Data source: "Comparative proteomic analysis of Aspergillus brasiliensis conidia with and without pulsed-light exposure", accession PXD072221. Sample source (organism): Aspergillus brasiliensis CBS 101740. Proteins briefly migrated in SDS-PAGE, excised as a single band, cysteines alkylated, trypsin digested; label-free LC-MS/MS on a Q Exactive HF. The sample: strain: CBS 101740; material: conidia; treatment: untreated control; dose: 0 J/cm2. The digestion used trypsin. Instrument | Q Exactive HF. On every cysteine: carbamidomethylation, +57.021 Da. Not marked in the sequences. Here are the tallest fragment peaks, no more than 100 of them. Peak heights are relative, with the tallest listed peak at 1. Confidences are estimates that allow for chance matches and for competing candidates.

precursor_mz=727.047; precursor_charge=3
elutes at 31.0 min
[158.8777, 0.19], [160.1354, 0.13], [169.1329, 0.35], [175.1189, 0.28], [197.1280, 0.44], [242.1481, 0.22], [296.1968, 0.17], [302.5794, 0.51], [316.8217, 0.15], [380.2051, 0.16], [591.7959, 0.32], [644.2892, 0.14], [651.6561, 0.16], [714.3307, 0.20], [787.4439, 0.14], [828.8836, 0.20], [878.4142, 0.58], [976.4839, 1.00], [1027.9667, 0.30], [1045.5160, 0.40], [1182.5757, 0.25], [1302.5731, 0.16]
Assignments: y1 = 175.1189; y7 = 787.4439; y9 = 1045.5160; y10 = 1182.5757; y10^2+ = 591.7959; y14^2+ = 828.8836; y15^2+ = 878.4142; y17^2+ = 976.4839; internal VP-CO = 169.1329; internal VP = 197.1280; internal VPV = 296.1968
First choice: KVPVVNSSWHEENGQTVIR, 90%
Modified residues: none; Molecular formula: C95H151N29O30; Intensity explained: 64%; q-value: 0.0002; Order not fixed by the main ion series: K1-V2, P3-V4, N6-W9, N13-I18